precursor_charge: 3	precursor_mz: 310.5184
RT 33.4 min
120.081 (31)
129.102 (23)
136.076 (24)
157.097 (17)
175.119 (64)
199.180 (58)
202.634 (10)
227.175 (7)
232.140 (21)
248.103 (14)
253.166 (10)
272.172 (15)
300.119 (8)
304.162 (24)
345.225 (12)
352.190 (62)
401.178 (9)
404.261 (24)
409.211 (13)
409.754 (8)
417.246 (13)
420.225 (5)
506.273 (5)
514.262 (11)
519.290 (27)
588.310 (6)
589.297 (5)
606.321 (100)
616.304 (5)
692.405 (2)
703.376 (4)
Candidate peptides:
  LLPSDTKR: 99%
Molecular formula: C40H72N12O13
Precursor error: -0.9 ppm
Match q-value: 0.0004
Protein match: X-ray repair cross-complementing protein 6 (XRCC6, P12956)
Protein positions: 311-318
Order taken from the database: T6-K7
Labelled peaks:
120.081 (31) (?)
129.102 (23) (?)
136.076 (24) (?)
157.097 (17) (?)
175.119 (64) (y(1))
199.180 (58) (a(2))
202.634 (10) (y(3)++)
227.175 (7) (b(2))
232.140 (21) (?)
248.103 (14) (?)
253.166 (10) (?)
272.172 (15) (?)
300.119 (8) (internal-PSD)
304.162 (24) (?)
345.225 (12) (?)
352.190 (62) (y(6)++)
401.178 (9) (?)
404.261 (24) (y(3))
409.211 (13) (?)
409.754 (8) (?)
417.246 (13) (?)
420.225 (5) (?)
506.273 (5) (?)
514.262 (11) (?)
519.290 (27) (y(4))
588.310 (6) (y(5)-H2O)
589.297 (5) (y(5)-NH3)
606.321 (100) (y(5))
616.304 (5) (?)
692.405 (2) (?)
703.376 (4) (y(6))

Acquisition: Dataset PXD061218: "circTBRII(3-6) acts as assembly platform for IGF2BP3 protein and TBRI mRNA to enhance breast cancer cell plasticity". The sample under study is from Homo sapiens. Recorded for this sample: strain: MDA-MB-231; material: cell lysate; extract: RNA pull-down with biotinylated antisense probe, on-bead tryptic digest. Cleavage enzyme: trypsin. Data were collected with HCD fragmentation on Orbitrap Exploris 480.